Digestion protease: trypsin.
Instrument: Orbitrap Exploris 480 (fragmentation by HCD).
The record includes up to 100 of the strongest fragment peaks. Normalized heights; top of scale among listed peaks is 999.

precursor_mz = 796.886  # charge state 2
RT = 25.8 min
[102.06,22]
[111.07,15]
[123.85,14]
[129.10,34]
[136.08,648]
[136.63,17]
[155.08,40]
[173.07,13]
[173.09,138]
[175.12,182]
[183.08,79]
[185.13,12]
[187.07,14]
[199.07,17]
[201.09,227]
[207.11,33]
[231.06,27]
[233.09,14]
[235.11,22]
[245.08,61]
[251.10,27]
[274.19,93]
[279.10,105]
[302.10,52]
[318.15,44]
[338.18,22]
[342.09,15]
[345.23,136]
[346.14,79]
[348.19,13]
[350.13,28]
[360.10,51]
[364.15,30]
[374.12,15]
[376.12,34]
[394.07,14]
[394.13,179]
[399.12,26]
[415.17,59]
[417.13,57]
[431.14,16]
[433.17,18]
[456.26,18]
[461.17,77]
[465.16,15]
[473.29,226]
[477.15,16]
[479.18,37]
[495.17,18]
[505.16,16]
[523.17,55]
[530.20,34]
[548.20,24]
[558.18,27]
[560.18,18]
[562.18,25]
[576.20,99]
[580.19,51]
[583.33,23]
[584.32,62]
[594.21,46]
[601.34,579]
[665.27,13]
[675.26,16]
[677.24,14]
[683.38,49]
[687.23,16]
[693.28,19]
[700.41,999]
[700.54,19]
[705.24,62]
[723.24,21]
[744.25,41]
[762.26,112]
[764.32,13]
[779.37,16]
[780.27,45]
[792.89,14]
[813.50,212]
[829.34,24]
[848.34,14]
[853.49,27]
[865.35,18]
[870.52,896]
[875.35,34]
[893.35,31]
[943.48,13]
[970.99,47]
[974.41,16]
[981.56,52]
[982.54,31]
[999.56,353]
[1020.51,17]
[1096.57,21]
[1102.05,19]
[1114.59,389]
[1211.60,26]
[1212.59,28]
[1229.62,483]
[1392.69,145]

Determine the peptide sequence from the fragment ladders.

Taking the precursor at m/z 796.886 with its charge of 2+, we get a neutral mass of 1591.757 Da.

Beginning at water plus a proton (19.018), read the y ions from the C-terminus:
y1 175.12: +156.10 = R
y2 274.19: +99.07 = V
y3 345.23: +71.04 = A
y4 473.29: +128.06 = Q
y5 601.34: +128.05 = Q
y6 700.41: +99.07 = V
y7 813.50: +113.09 = L/I
y8 870.52: +57.02 = G
y9 999.56: +129.04 = E
y10 1114.59: +115.03 = D
y11 1229.62: +115.03 = D
y12 1392.69: +163.07 = Y
What remains between the final y ion and the whole peptide (MH+)? 200.07 = a gap that fits A + E, or C + P (order open)

b series, read from the N-terminus, beginning at a proton (1.007):
b2 201.09: +200.08 = a gap that fits A + E (order open)
b3 364.15: +163.06 = Y
b4 479.18: +115.03 = D
b5 594.21: +115.03 = D
b(n) 780.27: +186.06 = a gap that fits W, or A + D, or E + G (order open)
b(n) 893.35: +113.08 = L/I

These singly charged ions give only part of the sequence: <200.08>YDDEGLVQQAVR. Each L may be isoleucine.

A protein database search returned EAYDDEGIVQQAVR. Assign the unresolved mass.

Gap 200.08 -> EA (200.080)
The peptide's calculated mass is 1591.748 Da.

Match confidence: 0.99
Fragment assignments:
  175.12 y1
  274.19 y2
  345.23 y3
  473.29 y4
  601.34 y5
  700.41 y6
  813.50 y7
  870.52 y8
  999.56 y9
  1114.59 y10
  1229.62 y11
  1392.69 y12
  201.09 b2
  364.15 b3
  479.18 b4
  594.21 b5
  780.27 b7
  893.35 b8
  456.26 y4-NH3
  584.32 y5-NH3
  683.38 y6-NH3
  853.49 y8-NH3
  981.56 y9-H2O
  982.54 y9-NH3
  1096.57 y10-H2O
  1211.60 y11-H2O
  1212.59 y11-NH3
  183.08 b2-H2O
  346.14 b3-H2O
  461.17 b4-H2O
  576.20 b5-H2O
  705.24 b6-H2O
  762.26 b7-H2O
  875.35 b8-H2O
  974.41 b9-H2O
  102.06 a1
  173.09 a2
  187.07 int(EG)
  207.11 int(AY-CO)
  231.06 int(DD)
  235.11 int(AY)
  245.08 int(DE)
  251.10 int(YD-CO)
  279.10 int(YD)
  302.10 int(DEG)
  342.09 int(DDE-H2O)
  350.13 int(AYD)
  360.10 int(DDE)
  394.13 int(YDD)
  417.13 int(DDEG)
  465.16 int(AYDD)
  523.17 int(YDDE)
  136.08 immonium Y